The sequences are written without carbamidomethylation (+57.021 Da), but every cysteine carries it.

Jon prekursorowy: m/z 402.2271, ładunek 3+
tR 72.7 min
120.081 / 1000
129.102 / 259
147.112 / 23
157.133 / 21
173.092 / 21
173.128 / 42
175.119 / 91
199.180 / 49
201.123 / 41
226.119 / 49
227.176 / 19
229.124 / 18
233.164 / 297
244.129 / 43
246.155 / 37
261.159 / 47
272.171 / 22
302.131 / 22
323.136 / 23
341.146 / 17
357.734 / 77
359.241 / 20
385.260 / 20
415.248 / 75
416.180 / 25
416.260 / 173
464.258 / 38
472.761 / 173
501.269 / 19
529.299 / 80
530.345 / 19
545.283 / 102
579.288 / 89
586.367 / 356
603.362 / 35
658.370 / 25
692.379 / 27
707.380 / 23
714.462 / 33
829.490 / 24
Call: FLDDKGLGLAR (almost certain, 99%)
PTMs: none; Molecular formula: C54H89N15O16; Matched intensity: 71%; Backbone bonds with an ion: 9 of 10; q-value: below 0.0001; Precursor neutral mass: 1203.659 Da; Residues whose order the peaks leave open: G6-L7
Peak identities: 175.119 [y1], 246.155 [y2], 359.241 [y3], 416.260 [y4], 586.367 [y6], 714.462 [y7], 357.734 [y7(2+)], 829.490 [y8], 415.248 [y8(2+)], 472.761 [y9(2+)], 529.299 [y10(2+)], 261.159 [b2], 233.164 [a2], 244.129 [DK internal], 416.180 [DDKG internal], 120.081 [imm F]

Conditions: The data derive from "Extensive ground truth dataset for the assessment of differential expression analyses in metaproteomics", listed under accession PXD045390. Enzymatic digestion was performed using trypsin. The measurements used Orbitrap Exploris 480 as the mass spectrometer and HCD for fragmentation.